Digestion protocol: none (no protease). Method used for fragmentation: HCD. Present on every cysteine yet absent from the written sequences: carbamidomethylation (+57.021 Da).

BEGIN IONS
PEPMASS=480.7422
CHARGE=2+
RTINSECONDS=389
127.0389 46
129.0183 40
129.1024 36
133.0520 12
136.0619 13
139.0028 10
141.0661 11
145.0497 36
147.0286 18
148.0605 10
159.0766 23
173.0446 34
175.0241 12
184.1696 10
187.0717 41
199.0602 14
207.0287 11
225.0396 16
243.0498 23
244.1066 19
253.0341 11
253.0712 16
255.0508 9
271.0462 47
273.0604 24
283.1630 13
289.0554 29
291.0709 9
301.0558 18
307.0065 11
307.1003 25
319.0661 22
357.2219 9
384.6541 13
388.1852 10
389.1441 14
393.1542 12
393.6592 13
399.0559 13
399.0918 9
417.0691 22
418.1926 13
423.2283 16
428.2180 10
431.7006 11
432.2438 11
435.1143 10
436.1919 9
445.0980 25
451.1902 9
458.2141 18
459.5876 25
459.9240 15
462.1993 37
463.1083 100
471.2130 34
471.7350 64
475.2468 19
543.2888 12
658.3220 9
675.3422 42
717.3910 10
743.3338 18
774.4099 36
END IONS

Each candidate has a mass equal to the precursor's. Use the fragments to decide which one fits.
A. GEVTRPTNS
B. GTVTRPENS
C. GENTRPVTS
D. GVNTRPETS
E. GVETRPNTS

Which one? A, GEVTRPTNS. Matched b and y fragment ions: 6 for A, 2 for B, 3 for C, 1 for D and 4 for E.

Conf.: probable
Marked peaks:
418.1926  y4
675.3422  y6
774.4099  y7
187.0717  b2
543.2888  b5
428.2180  b8^2+
658.3220  y6-17
159.0766  a2
471.7350  p-18^2+